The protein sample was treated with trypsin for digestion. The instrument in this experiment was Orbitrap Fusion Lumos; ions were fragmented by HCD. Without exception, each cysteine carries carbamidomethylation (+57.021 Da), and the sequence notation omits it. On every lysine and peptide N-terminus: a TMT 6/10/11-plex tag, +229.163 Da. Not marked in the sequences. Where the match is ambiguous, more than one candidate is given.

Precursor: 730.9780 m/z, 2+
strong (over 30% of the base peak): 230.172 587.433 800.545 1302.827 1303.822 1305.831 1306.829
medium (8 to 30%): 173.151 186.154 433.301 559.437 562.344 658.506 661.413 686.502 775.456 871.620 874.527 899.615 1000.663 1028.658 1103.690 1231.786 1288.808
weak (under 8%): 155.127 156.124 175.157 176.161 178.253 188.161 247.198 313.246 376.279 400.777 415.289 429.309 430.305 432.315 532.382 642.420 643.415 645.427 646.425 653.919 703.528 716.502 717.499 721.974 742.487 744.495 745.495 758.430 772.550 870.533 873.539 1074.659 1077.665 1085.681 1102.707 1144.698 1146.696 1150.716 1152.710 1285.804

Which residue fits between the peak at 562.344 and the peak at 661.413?
The residue mass of valine (V) is 99.068, which matches the gap of 99.069.

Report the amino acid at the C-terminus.
That is lysine (K).

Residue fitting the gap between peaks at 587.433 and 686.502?
Gap: 99.069 | Match: valine (V) | Residue mass: 99.068

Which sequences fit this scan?
KVNVEGK
Probability correct: 99%

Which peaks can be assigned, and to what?
whole tag (230.172), b1+ (587.433), b3+ (800.545), y2+ (433.301), a1+ (559.437), y6+ (874.527), b5+ (1028.658), y5+ (775.456), a4+ (871.620), y3+ (562.344), b4+ (899.615), b2+ (686.502), a2+ (658.506), y4+ (661.413), a5+ (1000.663), y1+ (376.279), a3+ (772.550), b6+ (1085.681), y5-NH3+ (758.430), prec-H2O++ (721.974), y2-H2O+ (415.289)